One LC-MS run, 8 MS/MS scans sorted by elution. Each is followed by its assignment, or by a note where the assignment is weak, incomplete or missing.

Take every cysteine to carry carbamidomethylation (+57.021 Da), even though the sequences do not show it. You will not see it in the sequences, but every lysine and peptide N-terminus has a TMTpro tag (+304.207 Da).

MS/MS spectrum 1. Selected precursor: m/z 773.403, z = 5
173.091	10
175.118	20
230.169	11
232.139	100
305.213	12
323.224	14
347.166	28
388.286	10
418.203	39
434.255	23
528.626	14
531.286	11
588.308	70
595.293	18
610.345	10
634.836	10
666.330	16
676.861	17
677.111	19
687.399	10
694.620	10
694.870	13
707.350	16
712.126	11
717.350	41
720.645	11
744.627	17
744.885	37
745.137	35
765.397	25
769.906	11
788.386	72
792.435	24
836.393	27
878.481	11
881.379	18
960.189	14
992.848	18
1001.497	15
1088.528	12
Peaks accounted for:
y2: 232.14
y8: 788.39
y6: 588.31
y7: 717.35
y4: 418.20
y3: 347.17
b9-98^2: 792.44
b1: 434.26
y1: 175.12
b22^3: 992.85
y11: 1001.50
intact tag: 305.21
y12: 1088.53
y5: 531.29
b4: 687.40
Best hit: EPVGHKEES(+79.97)PKGPGGGPAASGGVAEGIAN(+0.98)GR (leaning)
Observed mass: 3861.979 Da

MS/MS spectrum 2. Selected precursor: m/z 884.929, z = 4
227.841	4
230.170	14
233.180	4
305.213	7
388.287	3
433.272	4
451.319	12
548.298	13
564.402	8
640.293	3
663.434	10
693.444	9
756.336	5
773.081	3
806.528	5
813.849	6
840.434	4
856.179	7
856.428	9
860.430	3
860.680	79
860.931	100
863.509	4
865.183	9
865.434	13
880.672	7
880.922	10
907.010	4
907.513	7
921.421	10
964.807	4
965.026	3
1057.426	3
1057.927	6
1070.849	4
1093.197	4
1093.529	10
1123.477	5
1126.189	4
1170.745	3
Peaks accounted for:
b2: 548.30
y1: 451.32
precursor-17^4 iso1: 880.92
y6^2: 663.43
y3: 693.44
y2: 564.40
intact tag: 305.21
precursor-17^4: 880.67
y10^2 iso1: 907.51
b16-98^2 iso1: 1057.93
b12-98^2: 813.85
y4: 806.53
b11-98^2: 756.34
y10^2: 907.01
b1: 433.27
precursor-98^4: 860.43
b16-98^2: 1057.43
Best hit: QN(+0.98)GS(+79.97)NDSDRYSDNEEDSKIELK (fairly confident)
Taxon: Homo sapiens
Observed mass: 3535.687 Da

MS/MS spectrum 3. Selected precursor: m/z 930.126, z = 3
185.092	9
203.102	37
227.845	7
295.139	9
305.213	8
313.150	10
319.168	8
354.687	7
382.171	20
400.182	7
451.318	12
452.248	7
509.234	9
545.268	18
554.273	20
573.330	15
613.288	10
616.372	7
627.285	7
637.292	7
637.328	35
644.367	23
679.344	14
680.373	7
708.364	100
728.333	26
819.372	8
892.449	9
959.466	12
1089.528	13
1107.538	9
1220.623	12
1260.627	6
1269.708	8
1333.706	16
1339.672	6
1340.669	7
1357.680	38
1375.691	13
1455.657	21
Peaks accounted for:
b4: 708.36
y13-98: 1357.68
y2: 203.10
b3: 637.33
y13^2: 728.33
b4-64: 644.37
y13: 1455.66
b10: 1333.71
b3-64: 573.33
y13-98^2: 679.34
b8-18: 1089.53
b9: 1220.62
PSQ internal: 313.15
PSQ-18 internal: 295.14
PPAQD internal: 509.23
b8: 1107.54
b6: 892.45
y2-18: 185.09
intact tag: 305.21
y7: 819.37
b10-64: 1269.71
b1: 452.25
PSQS internal: 400.18
a4: 680.37
PPAQDQ internal: 637.29
y12-98: 1260.63
Best hit: M(+15.99)GQAPSQSLLPPAQDQPRS(+79.97)PVPS (fairly confident)
Taxon: Homo sapiens
Observed mass: 2787.356 Da

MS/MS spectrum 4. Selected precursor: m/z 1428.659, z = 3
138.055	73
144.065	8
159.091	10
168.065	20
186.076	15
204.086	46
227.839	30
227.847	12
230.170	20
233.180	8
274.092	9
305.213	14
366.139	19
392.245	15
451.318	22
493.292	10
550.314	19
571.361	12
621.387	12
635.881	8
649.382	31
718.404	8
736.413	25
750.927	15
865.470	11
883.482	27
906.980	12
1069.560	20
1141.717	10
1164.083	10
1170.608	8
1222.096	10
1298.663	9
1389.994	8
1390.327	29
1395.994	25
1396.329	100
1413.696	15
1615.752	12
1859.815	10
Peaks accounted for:
precursor-98^3 iso1: 1396.33
b4: 649.38
b6: 883.48
b5: 736.41
precursor-98^3: 1395.99
y1: 451.32
b7: 1069.56
b3: 550.31
b1: 392.25
y8^2: 750.93
b10: 1413.70
intact tag: 305.21
y5^2: 571.36
a4: 621.39
b12: 1615.75
y11-98^2: 906.98
b6-18: 865.47
y5: 1141.72
immonium W: 159.09
y15-98^2: 1164.08
b14: 1859.82
b2: 493.29
b9: 1298.66
b8: 1170.61
y6^2: 635.88
b5-18: 718.40
Best hit: STGVSFWTQDSDEN(+0.98)EQEQQS(+79.97)DTEEGSNKK (leaning); STGVSFWTQDSDENEQEQQS(+79.97)DTEEGSNKK with an M+1 precursor (doubtful)
Taxon: Homo sapiens
Observed mass: 4282.955 Da

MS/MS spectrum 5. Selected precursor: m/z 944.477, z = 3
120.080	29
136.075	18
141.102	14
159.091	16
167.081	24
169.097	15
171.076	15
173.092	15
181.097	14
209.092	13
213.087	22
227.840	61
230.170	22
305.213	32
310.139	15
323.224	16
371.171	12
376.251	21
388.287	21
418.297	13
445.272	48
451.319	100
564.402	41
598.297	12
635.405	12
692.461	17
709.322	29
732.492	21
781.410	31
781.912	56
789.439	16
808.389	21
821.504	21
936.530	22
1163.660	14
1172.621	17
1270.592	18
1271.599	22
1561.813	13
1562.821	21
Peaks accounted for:
y1: 451.32
y10^2 iso1: 781.91
b2-98: 445.27
y2: 564.40
intact tag: 305.21
y10^2: 781.41
b4-18: 709.32
b10 iso1: 1271.60
PN(+0.98) internal: 213.09
y5: 936.53
b5-18: 808.39
y4: 821.50
b1: 376.25
y10 iso1: 1562.82
b10: 1270.59
y3: 692.46
b10-98: 1172.62
immonium W: 159.09
TA internal: 173.09
y7: 1163.66
y10: 1561.81
Best hit: AS(+79.97)PSVSTAGQPN(+0.98)WNLDEQLK (fairly confident)
Taxon: Homo sapiens
Observed mass: 2830.409 Da

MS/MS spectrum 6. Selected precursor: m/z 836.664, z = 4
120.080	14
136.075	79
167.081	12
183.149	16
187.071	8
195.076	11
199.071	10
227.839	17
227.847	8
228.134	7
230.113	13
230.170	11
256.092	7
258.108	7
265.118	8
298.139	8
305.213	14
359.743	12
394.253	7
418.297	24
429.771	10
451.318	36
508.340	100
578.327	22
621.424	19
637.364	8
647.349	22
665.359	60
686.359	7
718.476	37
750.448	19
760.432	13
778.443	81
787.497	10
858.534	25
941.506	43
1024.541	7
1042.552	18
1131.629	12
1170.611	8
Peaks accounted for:
y2: 508.34
b4: 778.44
immonium Y: 136.08
b3: 665.36
b5: 941.51
y4: 718.48
y1: 451.32
y6-98: 858.53
b1: 418.30
b2: 578.33
b3-18: 647.35
y3: 621.42
a4: 750.45
b6: 1042.55
intact tag: 305.21
b4-18: 760.43
TQ internal: 230.11
y4^2: 359.74
y9-98: 1131.63
y6-98^2: 429.77
y5-98: 787.50
a3: 637.36
YT internal: 265.12
GE internal: 187.07
b7: 1170.61
QE internal: 258.11
y5-98^2: 394.25
b6-18: 1024.54
VQ internal: 228.13
Best hit: ICSIYTQSGENSLVQEGSEAS(+79.97)PIGK with an M+1 precursor (leaning); ICSIYTQSGEN(+0.98)SLVQEGSEAS(+79.97)PIGK (doubtful)
Taxon: Homo sapiens
Observed mass: 3342.627 Da (M+1 peak)

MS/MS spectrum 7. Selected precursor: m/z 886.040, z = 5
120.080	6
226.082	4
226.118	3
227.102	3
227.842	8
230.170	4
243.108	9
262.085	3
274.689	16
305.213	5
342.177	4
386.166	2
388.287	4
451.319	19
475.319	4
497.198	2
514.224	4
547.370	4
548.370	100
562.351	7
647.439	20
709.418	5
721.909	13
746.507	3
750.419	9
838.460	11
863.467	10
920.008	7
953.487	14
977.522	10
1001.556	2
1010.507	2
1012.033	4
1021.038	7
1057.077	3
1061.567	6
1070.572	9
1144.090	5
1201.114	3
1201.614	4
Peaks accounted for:
y2: 548.37
y3: 647.44
y1: 451.32
y2^2: 274.69
b6: 953.49
b8^2: 721.91
b5: 838.46
b11^2: 863.47
b13^2: 977.52
b9^2: 750.42
NQ internal: 243.11
b12^2: 920.01
b3: 562.35
immonium F: 120.08
b15-98^2: 1061.57
b4: 709.42
intact tag: 305.21
VNQ internal: 342.18
b14-98^2: 1012.03
b2: 475.32
PE internal: 227.10
y4: 746.51
M(+15.99)N internal: 262.09
b7: 1010.51
Best hit: GLSFEN(+0.98)GKGPELDS(+79.97)VM(+15.99)NSENDELNGVNQVVPK (fairly confident)
Taxon: Homo sapiens
Observed mass: 4425.164 Da

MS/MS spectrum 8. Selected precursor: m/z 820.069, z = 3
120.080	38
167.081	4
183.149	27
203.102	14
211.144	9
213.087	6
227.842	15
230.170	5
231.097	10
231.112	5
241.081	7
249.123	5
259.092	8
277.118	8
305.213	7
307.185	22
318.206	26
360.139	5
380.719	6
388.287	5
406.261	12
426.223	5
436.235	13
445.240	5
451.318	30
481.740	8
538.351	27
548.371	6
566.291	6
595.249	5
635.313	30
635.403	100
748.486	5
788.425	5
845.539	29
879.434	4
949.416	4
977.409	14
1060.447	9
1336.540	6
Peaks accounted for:
y3: 635.40
immonium F: 120.08
b3-98: 635.31
y1: 451.32
y5: 845.54
y2: 538.35
PL-28 internal: 183.15
y3^2: 318.21
b5: 977.41
TE-28 internal: 203.10
b1: 406.26
TE internal: 231.10
b6-18: 1060.45
PL internal: 211.14
EE internal: 259.09
EF internal: 277.12
intact tag: 305.21
EE-18 internal: 241.08
b2: 566.29
b8: 1336.54
TE-18 internal: 213.09
TEE internal: 360.14
FT-18 internal: 231.11
y4: 748.49
FT internal: 249.12
a5: 949.42
b5-98: 879.43
Best hit: TCS(+79.97)PFTEEFEPLPSK with an M+1 precursor (confident)
Taxon: Homo sapiens
Observed mass: 2457.185 Da (M+1 peak)

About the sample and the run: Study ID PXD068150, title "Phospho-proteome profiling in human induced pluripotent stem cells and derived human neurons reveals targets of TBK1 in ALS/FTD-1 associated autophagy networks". Species of origin: Homo sapiens. The sample: method: TMTpro 18-plex, Orbitrap HCD MS2. Proteins were subjected to digestion with trypsin. These are HCD spectra.